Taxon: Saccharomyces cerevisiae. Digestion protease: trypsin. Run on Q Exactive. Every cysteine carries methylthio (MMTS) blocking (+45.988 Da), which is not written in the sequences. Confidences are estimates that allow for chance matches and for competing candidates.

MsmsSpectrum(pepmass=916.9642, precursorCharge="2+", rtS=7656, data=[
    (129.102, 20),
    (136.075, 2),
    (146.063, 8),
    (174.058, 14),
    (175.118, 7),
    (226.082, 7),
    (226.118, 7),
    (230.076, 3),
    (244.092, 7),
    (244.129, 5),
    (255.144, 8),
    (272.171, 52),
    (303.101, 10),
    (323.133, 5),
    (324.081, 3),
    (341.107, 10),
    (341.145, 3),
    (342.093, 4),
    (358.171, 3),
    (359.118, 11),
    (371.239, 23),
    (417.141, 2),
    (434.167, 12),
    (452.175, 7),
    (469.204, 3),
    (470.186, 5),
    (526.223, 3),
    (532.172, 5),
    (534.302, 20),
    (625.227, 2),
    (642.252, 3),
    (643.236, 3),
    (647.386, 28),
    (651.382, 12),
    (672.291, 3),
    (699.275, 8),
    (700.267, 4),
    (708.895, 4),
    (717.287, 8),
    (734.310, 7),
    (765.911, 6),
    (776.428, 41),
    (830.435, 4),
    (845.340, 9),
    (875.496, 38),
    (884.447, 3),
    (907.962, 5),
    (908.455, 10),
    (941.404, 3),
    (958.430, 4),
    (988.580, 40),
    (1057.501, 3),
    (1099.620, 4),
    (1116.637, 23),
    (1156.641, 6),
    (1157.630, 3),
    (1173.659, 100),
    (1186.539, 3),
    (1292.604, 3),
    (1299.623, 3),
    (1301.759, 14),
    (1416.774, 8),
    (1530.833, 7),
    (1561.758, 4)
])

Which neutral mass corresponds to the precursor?
1831.914 Da, which is the difference m/z − 1.00728 multiplied by 2.

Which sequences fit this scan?
[+42.0106]-MENDKGQLVELYVPR
Estimated confidence: very strong, 99%

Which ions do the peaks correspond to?
1173.659 y10, 272.171 y2, 776.428 y6, 988.580 y8, 875.496 y7, 647.386 y5, 371.239 y3, 1116.637 y9, 534.302 y4, 174.058 b1, 1301.759 y11, 651.382 y11++, 359.118 int. END, 341.107 int. END-H2O, 303.101 b2, 908.455 prec-NH3++, 845.340 b7, 255.144 y2-NH3, 1416.774 y12, 717.287 b6, 146.063 a1, 699.275 b6-H2O, 175.118 y1, 1530.833 y13, 226.082 int. EN-H2O, 244.092 int. EN, 765.911 y13++, 1156.641 y10-NH3, 532.172 b4, 244.129 int. DK, 907.962 prec-H2O++, 830.435 y14++, 1099.620 y9-NH3, 1561.758 b13, 958.430 b8, 708.895 y12++, 1057.501 b9, 1299.623 b11, 643.236 b5-NH3, 358.171 int. NDK, 642.252 b5-H2O, 1186.539 b10, 230.076 int. ND, 941.404 b8-NH3, 417.141 b3, 136.075 immonium Y

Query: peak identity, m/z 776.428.
For m/z 776.428, the assignment is y6: the last 6 residues (ELYVPR), charge 1+.

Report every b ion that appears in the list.
b1, b2, b3, b4, b6, b7, b8, b9, b10, b11 and b13.

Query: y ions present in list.
y1, y2, y3, y4, y5, y6, y7, y8, y9, y10, y11, y12, y13 and y14.